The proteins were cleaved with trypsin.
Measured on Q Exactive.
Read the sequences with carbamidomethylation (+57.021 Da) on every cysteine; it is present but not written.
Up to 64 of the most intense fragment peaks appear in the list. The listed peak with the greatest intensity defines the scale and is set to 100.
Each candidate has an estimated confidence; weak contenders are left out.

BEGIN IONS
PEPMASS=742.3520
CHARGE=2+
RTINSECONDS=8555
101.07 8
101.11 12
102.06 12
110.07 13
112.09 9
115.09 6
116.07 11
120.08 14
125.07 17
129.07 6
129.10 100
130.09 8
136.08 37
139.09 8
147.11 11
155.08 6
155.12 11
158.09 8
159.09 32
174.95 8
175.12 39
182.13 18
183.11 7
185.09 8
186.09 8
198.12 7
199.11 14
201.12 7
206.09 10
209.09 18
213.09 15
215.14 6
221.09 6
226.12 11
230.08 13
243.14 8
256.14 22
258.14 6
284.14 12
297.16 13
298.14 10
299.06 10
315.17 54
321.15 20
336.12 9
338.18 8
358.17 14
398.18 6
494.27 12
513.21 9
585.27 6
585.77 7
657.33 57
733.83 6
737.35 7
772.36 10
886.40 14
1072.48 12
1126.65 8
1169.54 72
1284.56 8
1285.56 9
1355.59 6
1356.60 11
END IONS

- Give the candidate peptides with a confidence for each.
  KADPWNDYGVYR
Certainty: 99%

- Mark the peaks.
  * 101.11 = a1
* 112.09 = immonium R-NH3
* 136.08 = immonium Y
* 158.09 = y1-NH3
* 159.09 = immonium W
* 175.12 = y1
* 182.13 = b2-H2O
* 183.11 = b2-NH3
* 185.09 = internal DP-CO
* 213.09 = internal DP
* 221.09 = internal YG
* 230.08 = internal ND
* 256.14 = internal PW-CO
* 284.14 = internal PW
* 297.16 = b3-H2O
* 298.14 = b3-NH3
* 315.17 = b3
* 321.15 = y2-NH3
* 336.12 = internal DYG
* 338.18 = y2
* 398.18 = internal PWN
* 494.27 = y4
* 513.21 = internal DPWN
* 585.27 = y9(2+)
* 585.77 = y9(2+)+i
* 657.33 = y5
* 733.83 = precursor-NH3(2+)
* 772.36 = y6
* 886.40 = y7
* 1072.48 = y8
* 1169.54 = y9
* 1284.56 = y10
* 1285.56 = y10+i
* 1355.59 = y11

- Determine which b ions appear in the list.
  b3.

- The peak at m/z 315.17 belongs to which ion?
  The peak at m/z 315.17 comes from b3, that is, the first 3 residues (KAD), charge 1+.

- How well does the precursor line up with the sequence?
  Theoretical m/z 742.3519; mass error +0.2 ppm.

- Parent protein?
  UNC-52/Perlecan, putative (Bm8494, A0A4E9FES7), residues 2325 to 2336; the same sequence is also encoded elsewhere (other genes: 1).